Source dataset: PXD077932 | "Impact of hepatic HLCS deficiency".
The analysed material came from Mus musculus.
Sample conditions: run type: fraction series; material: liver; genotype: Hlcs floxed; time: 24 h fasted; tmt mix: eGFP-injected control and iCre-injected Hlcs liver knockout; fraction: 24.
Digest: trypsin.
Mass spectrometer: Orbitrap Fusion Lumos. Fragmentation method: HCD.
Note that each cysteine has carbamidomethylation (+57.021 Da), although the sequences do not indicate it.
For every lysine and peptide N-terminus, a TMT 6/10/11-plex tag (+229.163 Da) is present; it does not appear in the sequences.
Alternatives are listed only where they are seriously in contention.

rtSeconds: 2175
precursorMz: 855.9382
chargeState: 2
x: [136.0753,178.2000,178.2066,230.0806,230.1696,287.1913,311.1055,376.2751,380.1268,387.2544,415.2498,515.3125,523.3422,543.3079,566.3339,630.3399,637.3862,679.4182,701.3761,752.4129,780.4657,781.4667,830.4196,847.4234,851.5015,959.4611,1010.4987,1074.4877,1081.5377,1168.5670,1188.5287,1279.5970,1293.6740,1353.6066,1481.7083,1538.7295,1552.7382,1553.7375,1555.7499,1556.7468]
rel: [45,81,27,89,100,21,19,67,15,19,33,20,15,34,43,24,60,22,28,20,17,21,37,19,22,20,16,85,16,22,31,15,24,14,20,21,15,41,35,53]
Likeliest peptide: GQQSAEEDNFK
Reliability: 0.99
Mods: only the fixed ones; Formula: C67[13C]8H117N17[15N]2O26; Error: -0.5 ppm; Species: Mus musculus; Neutral mass: 1709.862 Da
Labelled peaks: {"cleaved tag": 230.1696, "b1": 287.1913, "y1": 376.2751, "a2": 387.2544, "b2": 415.2498, "a3": 515.3125, "y2": 523.3422, "b3": 543.3079, "b4": 630.3399, "y3": 637.3862, "b5": 701.3761, "y4": 752.4129, "b6": 830.4196, "parent-NH3(2+)": 847.4234, "b7": 959.4611, "y6": 1010.4987, "b8": 1074.4877, "y7": 1081.5377, "y8": 1168.5670, "b9": 1188.5287, "y9-NH3": 1279.5970}